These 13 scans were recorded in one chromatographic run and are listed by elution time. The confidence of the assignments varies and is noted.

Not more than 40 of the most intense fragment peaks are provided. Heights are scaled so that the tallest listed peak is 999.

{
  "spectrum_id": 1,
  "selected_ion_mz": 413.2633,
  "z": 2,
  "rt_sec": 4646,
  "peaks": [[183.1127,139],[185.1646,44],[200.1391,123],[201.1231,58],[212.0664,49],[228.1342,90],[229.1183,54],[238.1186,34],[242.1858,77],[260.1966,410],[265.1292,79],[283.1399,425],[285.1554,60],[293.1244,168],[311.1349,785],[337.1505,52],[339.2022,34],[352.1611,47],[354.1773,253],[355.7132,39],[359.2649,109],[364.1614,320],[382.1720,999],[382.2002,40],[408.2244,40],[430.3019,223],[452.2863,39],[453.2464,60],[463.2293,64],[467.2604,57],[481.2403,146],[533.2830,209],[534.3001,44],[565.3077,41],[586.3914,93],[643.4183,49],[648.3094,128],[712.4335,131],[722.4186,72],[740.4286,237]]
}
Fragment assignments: b2 183.1127, y2-18 242.1858, y2 260.1966, y3 359.2649, y4 430.3019, b6 467.2604, y6 586.3914, y7 643.4183, y8 712.4335
Peptide call: LS(-18.01)GGVAVLK
Match probability: 90%
Modifications: dehydration on S2
Elemental formula: C38H68N10O10
Precursor mass error: +0.1 ppm
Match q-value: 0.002
From protein: Chaperonin GroEL (groEL, Q8KF02)
Position in protein: 372-380
Protein's organism: Chlorobaculum tepidum

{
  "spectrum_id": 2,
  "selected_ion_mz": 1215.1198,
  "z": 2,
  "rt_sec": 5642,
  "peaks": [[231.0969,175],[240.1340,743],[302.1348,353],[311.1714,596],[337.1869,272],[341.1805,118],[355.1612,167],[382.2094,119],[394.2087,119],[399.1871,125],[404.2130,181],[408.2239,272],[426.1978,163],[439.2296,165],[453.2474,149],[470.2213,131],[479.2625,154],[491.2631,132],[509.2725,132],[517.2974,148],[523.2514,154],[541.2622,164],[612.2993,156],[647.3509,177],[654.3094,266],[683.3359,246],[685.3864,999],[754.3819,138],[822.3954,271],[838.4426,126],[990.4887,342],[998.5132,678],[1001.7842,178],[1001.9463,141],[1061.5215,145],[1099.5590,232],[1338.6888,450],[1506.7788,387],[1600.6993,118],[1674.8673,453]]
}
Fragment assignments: b2 231.0969, int AAP 240.1340, b3 302.1348, int AAAP 311.1714, int APAP 337.1869, int PAAT 341.1805, b4-18 355.1612, y4 404.2130, int PAAAP 408.2239, b5-18 426.1978, int PAAAPA 479.2625, int PAPAAT 509.2725, y5 517.2974, b6-18 523.2514, b6 541.2622, b7 612.2993, b8 683.3359, y7 685.3864, y10 998.5132, y11 1099.5590, y14 1338.6888, y16 1506.7788, y18 1674.8673
Peptide call: TEAAAPAAAPAPAPAATPTDPALAEGK picked at isotope +1
Match probability: 99%
Modifications: none
Elemental formula: C106H170N28O37
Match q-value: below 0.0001
From protein: Cytochrome c-555, membrane-bound (CT0073, Q8KG95)
Position in protein: 42-68
Protein's organism: Chlorobaculum tepidum

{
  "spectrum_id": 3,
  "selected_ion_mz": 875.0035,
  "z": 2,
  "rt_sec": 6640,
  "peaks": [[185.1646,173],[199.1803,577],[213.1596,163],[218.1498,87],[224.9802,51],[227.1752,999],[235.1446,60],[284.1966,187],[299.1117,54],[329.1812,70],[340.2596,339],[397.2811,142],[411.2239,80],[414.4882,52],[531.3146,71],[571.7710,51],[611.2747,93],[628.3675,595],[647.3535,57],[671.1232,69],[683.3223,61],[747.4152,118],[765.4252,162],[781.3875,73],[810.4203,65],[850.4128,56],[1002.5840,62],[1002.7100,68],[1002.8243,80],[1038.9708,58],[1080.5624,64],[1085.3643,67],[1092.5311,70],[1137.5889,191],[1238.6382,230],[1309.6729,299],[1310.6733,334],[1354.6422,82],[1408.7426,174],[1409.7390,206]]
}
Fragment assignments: int IV-28 185.1646, a2 199.1803, int IV 213.1596, y2 218.1498, b2 227.1752, int IVA 284.1966, y3-18 329.1812, b3 340.2596, int IIVA 397.2811, int PALE 411.2239, y5 531.3146, y6 628.3675, y7-18 747.4152, y7 765.4252, y10 1080.5624, y11 1137.5889, y12 1238.6382, y13 1309.6729, y13 13C 1310.6733, y14 1408.7426, y14 13C 1409.7390
Peptide call: IIIVATGSEVHPALEAK picked at isotope +1
Match probability: 99%
Modifications: none
Elemental formula: C79H134N20O24
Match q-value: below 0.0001
From protein: Transketolase (tkt, Q8KBB9)
Position in protein: 574-590
Protein's organism: Chlorobaculum tepidum

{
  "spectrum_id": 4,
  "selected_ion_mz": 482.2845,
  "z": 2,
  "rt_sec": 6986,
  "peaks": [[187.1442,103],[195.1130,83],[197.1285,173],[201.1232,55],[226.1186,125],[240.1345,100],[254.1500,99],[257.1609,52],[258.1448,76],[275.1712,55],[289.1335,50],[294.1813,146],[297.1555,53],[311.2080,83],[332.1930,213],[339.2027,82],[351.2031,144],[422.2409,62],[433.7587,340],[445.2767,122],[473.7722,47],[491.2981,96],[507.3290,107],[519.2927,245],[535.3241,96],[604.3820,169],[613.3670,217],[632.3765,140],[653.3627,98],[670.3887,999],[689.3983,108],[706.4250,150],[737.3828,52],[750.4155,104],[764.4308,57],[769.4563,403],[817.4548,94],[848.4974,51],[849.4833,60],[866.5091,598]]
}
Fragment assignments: b2 195.1130, int PV 197.1285, int GPA 226.1186, int PVG 254.1500, y2-18 257.1609, y2-17 258.1448, y2 275.1712, b3 294.1813, y3 332.1930, int GPAL 339.2027, b4 351.2031, int PVGPA 422.2409, y9(2+) 433.7587, y4 445.2767, parent-17(2+) 473.7722, a6 491.2981, b6 519.2927, int PVGPAL 535.3241, a7 604.3820, y6 613.3670, b7 632.3765, y7-17 653.3627, y7 670.3887, b8 689.3983, y8 769.4563, b9 817.4548, y9-17 849.4833, y9 866.5091
Peptide call: PPVGPALGQK
Match probability: 99%
Modifications: none
Elemental formula: C44H74N12O12
Precursor mass error: -0.5 ppm
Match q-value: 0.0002
From protein: Large ribosomal subunit protein uL11 (rplK, Q8KG19)
Position in protein: 22-31
Protein's organism: Chlorobaculum tepidum

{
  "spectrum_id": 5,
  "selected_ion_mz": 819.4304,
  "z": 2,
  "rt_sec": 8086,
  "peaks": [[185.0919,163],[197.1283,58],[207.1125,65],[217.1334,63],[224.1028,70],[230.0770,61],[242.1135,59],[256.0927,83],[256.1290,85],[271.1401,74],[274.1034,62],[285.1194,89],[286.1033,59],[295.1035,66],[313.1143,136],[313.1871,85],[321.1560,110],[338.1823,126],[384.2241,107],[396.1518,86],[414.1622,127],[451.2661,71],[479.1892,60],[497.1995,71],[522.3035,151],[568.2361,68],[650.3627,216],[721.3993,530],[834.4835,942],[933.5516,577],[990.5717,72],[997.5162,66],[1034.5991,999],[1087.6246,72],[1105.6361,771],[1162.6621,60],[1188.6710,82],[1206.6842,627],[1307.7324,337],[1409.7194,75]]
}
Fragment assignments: b3 230.0770, int DGT-18 256.0927, int AQA 271.1401, int DGT 274.1034, b4-18 313.1143, int LAQ 313.1871, y2-17 321.1560, y2 338.1823, int LAQA 384.2241, b5-18 414.1622, y3 451.2661, y4 522.3035, y5 650.3627, y6 721.3993, y7 834.4835, y8 933.5516, y9 1034.5991, y10-18 1087.6246, y10 1105.6361, y11-18 1188.6710, y11 1206.6842, y12 1307.7324
Peptide call: GDGTTTATVLAQAIYR
Match probability: 99%
Modifications: none
Elemental formula: C70H116N20O25
Precursor mass error: +2.6 ppm
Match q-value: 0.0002
From protein: Chaperonin GroEL (groEL, Q8KF02)
Position in protein: 86-101
Protein's organism: Chlorobaculum tepidum

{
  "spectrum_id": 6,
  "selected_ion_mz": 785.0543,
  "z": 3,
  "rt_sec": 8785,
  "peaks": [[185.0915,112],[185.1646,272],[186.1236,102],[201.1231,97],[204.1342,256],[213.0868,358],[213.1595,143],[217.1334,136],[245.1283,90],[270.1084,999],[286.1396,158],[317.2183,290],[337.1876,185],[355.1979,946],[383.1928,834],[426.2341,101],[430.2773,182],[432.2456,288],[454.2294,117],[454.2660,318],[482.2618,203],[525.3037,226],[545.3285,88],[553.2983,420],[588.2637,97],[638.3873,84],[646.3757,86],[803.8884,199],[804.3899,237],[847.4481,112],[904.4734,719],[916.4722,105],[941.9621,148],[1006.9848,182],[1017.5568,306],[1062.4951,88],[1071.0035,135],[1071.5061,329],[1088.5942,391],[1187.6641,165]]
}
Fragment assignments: a2 185.1646, b2 213.1595, y4 430.2773, y14(2+) 803.8884, y14(2+) 13C 804.3899, y8 916.4722, y16(2+) 941.9621, y18-17(2+) 1062.4951, y18(2+) 1071.0035, y18(2+) 13C 1071.5061
Peptide call: VLEEYLPQQLSDEEVEAAIR, carrying a sodium ion in place of a proton (+21.982 Da) at an undetermined site
Match probability: 35%

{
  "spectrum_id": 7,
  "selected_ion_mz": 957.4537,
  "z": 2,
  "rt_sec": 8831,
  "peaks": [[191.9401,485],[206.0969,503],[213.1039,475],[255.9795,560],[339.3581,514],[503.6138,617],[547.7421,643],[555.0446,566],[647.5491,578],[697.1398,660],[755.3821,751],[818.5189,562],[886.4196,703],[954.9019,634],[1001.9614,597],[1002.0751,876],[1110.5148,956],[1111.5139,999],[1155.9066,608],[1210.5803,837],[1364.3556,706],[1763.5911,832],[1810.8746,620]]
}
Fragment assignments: y6 755.3821, y7 886.4196, y9 1110.5148, y9 13C 1111.5139
Peptide call: EAAGLFDVSHMGNFYVR picked at isotope +1
Match probability: 60%

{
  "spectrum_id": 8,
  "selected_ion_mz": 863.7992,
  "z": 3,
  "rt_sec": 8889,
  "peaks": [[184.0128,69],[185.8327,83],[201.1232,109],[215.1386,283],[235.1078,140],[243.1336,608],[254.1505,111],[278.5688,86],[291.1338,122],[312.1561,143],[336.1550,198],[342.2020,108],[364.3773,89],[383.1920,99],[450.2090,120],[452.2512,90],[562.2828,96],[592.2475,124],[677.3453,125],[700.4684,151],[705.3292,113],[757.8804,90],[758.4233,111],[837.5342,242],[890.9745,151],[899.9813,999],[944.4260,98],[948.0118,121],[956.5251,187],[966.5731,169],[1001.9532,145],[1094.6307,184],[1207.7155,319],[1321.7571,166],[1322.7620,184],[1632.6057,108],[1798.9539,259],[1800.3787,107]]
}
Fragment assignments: int VT 201.1232, a2 215.1386, int AY 235.1078, b2 243.1336, int TAY 336.1550, b3 342.2020, int PGEGHN 592.2475, b6 677.3453, y6 700.4684, y13(2+) 758.4233, y7 837.5342, y16-18(2+) 890.9745, y16(2+) 899.9813, y17-17(2+) 948.0118, y17(2+) 956.5251, y8 966.5731, y9 1094.6307, y10 1207.7155, y11 1321.7571, y11 13C 1322.7620, y16 1798.9539
Peptide call: IEVTAYIPGEGHNLQEHSIVLIR picked at isotope +1
Match probability: 99%
Modifications: none
Elemental formula: C116H186N32O35
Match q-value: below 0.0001
From protein: Small ribosomal subunit protein uS12 (rpsL, Q8KAG8)
Position in protein: 61-83
Protein's organism: Chlorobaculum tepidum

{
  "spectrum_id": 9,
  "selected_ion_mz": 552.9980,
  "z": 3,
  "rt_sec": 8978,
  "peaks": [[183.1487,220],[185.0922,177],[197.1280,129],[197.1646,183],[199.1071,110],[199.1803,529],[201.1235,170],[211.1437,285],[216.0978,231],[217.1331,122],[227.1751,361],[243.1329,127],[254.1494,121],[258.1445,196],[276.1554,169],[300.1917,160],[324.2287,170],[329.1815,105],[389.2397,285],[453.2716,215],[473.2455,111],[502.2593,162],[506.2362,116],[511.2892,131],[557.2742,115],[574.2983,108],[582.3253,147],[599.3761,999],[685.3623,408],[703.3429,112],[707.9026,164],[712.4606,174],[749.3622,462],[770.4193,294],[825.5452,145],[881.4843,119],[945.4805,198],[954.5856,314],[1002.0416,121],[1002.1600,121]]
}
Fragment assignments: y2-18 258.1445, y2 276.1554, y5(2+) 300.1917, int LLP 324.2287, y3 389.2397, int ELLP 453.2716, b5-17 557.2742, b5 574.2983, y5 599.3761, y12(2+) 707.9026, y6 712.4606, y7 825.5452, y8 954.5856
Peptide call: KISNMKELLPILEK picked at isotope +1
Match probability: 99%
Modifications: none
Elemental formula: C75H134N18O21S
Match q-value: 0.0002
From protein: Chaperonin GroEL (groEL, Q8KF02)
Position in protein: 226-239
Protein's organism: Chlorobaculum tepidum

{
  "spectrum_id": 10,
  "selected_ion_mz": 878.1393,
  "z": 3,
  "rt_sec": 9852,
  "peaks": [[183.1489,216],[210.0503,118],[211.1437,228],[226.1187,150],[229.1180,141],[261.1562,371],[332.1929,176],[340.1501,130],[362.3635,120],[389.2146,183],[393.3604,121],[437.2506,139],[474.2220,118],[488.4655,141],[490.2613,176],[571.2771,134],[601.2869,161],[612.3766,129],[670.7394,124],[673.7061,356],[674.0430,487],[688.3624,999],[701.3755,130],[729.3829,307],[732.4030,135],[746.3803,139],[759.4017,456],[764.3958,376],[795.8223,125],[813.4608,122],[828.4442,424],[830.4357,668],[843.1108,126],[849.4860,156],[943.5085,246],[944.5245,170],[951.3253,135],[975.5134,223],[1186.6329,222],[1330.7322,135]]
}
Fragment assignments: b2-17 211.1437, int VE 229.1180, y3 261.1562, y4 332.1929, y5 389.2146, y6 490.2613, y8 688.3624, b7 729.3829, y9 759.4017, b8 828.4442, y10 830.4357, b9 975.5134, y13 1186.6329
Peptide call: KVEDSGIVFIDEIDKIAAPTTGAGGK picked at isotope +1
Match probability: 90%
Modifications: none
Elemental formula: C116H191N29O40
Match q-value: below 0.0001
From protein: ATP-dependent protease ATPase subunit HslU (hslU, Q8KD63)
Position in protein: 286-311
Protein's organism: Chlorobaculum tepidum

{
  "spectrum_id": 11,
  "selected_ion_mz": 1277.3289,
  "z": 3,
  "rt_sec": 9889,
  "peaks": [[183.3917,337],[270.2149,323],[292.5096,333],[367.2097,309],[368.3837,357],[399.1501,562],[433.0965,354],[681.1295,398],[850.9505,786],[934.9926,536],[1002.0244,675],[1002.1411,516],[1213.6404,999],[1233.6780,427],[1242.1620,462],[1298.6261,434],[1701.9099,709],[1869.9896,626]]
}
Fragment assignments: int PADD 399.1501, y16(2+) 850.9505, y18(2+) 934.9926, y11 1213.6404, b12 1233.6780, y25(2+) 1298.6261
Peptide call: KGSVTSVQAIYVPADDLTDPAPATAFTHLDATTVLSR picked at isotope +1
Match probability: 60%

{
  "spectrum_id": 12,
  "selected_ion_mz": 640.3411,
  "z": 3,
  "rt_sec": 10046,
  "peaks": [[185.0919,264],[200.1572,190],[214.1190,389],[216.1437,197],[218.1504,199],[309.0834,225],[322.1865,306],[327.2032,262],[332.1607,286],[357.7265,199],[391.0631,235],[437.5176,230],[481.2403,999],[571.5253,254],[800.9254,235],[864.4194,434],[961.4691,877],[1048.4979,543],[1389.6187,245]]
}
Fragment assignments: int PS 185.0919, b2 214.1190, y2 322.1865, b3 327.2032, int PSF 332.1607, y8(2+) 481.2403, y7 864.4194, y8 961.4691, y9 1048.4979
Peptide call: VNIPSFLVSPGDQIEFR picked at isotope +1
Match probability: 90%
Modifications: none
Elemental formula: C88H136N22O26
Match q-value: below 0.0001
From protein: Small ribosomal subunit protein uS4 (rpsD, P59129)
Position in protein: 127-143
Protein's organism: Chlorobaculum tepidum

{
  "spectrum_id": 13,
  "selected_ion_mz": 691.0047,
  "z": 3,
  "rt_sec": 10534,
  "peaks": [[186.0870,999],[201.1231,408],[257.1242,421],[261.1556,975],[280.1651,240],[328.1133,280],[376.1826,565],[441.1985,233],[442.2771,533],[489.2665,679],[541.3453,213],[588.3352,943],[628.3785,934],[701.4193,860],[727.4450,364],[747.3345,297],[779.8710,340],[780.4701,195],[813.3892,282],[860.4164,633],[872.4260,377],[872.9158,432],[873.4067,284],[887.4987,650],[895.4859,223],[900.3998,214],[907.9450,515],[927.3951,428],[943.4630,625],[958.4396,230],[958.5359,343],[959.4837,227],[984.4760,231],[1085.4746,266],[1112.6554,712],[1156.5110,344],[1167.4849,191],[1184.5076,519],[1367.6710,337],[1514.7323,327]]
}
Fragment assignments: no assignments
Peptide call: not identified

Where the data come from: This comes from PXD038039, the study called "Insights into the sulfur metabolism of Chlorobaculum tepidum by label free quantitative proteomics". The material is from Chlorobaculum tepidum TLS. Sample details: material: whole cell lysate; time: 40 hours post incubation. Cleaved with trypsin. MS2 fragmentation method: HCD.